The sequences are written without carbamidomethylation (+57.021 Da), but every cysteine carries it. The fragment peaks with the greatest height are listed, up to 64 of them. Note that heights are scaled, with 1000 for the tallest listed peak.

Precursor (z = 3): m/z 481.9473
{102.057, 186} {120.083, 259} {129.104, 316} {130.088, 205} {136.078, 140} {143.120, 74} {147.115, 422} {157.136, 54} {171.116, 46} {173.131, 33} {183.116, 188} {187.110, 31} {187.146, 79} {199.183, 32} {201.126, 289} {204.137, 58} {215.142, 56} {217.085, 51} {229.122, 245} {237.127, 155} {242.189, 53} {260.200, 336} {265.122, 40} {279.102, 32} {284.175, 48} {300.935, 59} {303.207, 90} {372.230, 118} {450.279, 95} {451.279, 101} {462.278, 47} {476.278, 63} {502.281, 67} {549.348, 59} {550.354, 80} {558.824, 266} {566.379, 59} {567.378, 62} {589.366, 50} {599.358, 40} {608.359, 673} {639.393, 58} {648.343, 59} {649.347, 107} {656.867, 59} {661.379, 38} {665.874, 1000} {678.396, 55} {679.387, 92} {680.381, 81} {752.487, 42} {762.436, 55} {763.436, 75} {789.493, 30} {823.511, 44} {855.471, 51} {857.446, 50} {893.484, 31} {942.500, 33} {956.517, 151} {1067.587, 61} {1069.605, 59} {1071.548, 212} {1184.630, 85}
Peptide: LDVLREELSELK, 99%
Elemental formula: C63H110N16O22; Monoisotopic mass: 1442.7981 Da; Mass error: +15.2 ppm; Share of listed intensity explained: 57%; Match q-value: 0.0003; Stretches of unproven order: R5-E7, S9-E10
Labelled peaks:
mz,ion
102.057,immonium E
129.104,y_1-H2O
130.088,y_1-NH3
147.115,y_1
201.126,a_2
217.085,internal SE
229.122,b_2
242.189,y_2-H2O
260.200,y_2
476.278,y_4
502.281,y_8++
558.824,y_9++
589.366,y_5
599.358,y_10-H2O++
608.359,y_10++
656.867,y_11-H2O++
665.874,y_11++
855.471,b_7
1184.630,b_10

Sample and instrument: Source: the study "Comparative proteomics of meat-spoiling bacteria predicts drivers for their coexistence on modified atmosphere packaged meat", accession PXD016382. Conditions of this sample: material: bacterial cells; medium: meat simulation medium; time: exponential growth phase. Proteins were proteolysed with trypsin. These are HCD spectra acquired on Q Exactive HF-X.